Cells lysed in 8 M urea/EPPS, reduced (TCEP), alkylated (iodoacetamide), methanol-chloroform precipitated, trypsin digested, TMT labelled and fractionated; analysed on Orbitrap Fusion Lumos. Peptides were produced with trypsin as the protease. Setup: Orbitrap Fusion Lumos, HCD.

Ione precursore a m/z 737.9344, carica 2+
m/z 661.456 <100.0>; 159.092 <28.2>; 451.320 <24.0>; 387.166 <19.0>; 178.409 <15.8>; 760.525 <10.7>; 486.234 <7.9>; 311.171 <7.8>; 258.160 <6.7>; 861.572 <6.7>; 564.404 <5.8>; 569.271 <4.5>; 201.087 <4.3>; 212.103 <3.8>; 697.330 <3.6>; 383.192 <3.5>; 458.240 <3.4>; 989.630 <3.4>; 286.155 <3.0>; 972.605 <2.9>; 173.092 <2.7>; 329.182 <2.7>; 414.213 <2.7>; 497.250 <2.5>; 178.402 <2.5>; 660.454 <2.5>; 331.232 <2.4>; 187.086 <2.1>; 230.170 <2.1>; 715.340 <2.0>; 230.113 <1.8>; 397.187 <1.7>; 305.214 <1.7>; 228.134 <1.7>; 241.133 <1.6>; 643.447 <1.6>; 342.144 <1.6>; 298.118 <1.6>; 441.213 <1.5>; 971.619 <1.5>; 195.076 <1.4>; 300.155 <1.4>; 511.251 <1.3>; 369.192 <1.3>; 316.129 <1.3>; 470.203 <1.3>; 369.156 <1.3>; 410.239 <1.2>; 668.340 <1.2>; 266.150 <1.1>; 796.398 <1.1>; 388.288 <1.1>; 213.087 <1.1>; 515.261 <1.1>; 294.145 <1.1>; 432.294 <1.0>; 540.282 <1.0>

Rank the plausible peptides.
AEWVQTVPLK[TMTpro] (prob. 99%)

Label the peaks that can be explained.
159.092: imm W; 173.092: a2; 201.087: b2; 212.103: internal QT-H2O; 228.134: internal VQ; 230.113: internal QT; 258.160: internal WV-CO; 286.155: internal WV; 298.118: internal EW-H2O; 305.214: intact tag; 311.171: internal VQT-H2O; 316.129: internal EW; 329.182: internal VQT; 369.156: b3-H2O; 387.166: b3; 414.213: internal WVQ; 451.320: y1; 458.240: a4; 486.234: b4; 515.261: internal WVQT; 564.404: y2; 643.447: y3-H2O; 661.456: y3; 697.330: b6-H2O; 715.340: b6; 760.525: y4; 796.398: b7-H2O; 861.572: y5; 971.619: y6-H2O; 972.605: y6-NH3; 989.630: y6

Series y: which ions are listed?
y1, y2, y3, y4, y5 and y6.

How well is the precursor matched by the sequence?
By calculation the m/z is 737.9331, which means an error of +1.8 ppm.